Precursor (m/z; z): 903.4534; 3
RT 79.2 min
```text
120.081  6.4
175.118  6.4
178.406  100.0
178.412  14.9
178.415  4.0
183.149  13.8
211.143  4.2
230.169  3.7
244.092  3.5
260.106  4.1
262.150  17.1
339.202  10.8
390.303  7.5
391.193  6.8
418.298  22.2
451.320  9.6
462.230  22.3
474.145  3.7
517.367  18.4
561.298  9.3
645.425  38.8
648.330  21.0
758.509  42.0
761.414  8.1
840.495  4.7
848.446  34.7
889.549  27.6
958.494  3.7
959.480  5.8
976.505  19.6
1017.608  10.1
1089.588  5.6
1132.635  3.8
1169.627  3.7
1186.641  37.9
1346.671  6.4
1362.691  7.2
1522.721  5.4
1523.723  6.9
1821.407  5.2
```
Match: (tmtpro)-IVQLMQDDDC(cam)PLQSLSVAESR
P(correct): 0.99
Mods: a TMTpro tag on the N-terminus and carbamidomethylation on C10; Formula: C107[13C]7H191N29[15N]2O40S2; Calculated monoisotopic mass: 2707.3482 Da; Mass error: -3.6 ppm; Backbone bonds with an ion: 19 of 20; Neutral mass: 2707.338 Da
Interpreted peaks: y1 at 175.118, int PL-CO at 183.149, int PL at 211.143, int QD at 244.092, int MQ at 260.106, y2 at 262.150, int PLQ at 339.202, a1 at 390.303, y3 at 391.193, b1 at 418.298, y4 at 462.230, int QDDD at 474.145, b2 at 517.367, y5 at 561.298, b3 at 645.425, y6 at 648.330, b4 at 758.509, y7 at 761.414, y8 at 848.446, b5 at 889.549, y9-H2O at 958.494, y9-NH3 at 959.480, y9 at 976.505, b6 at 1017.608, y10 at 1089.588, b7 at 1132.635, y11 at 1186.641, y12 at 1346.671, b9 at 1362.691, b10 at 1522.721, b10 M+1 at 1523.723

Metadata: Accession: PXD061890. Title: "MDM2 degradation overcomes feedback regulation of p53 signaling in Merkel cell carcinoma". Organism: Homo sapiens. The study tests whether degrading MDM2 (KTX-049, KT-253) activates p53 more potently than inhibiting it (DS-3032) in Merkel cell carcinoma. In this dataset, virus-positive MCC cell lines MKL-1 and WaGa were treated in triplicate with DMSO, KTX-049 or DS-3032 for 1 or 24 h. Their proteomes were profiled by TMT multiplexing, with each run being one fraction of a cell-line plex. Digestion: trypsin. MS2 spectra: HCD, acquired on Orbitrap Fusion Lumos.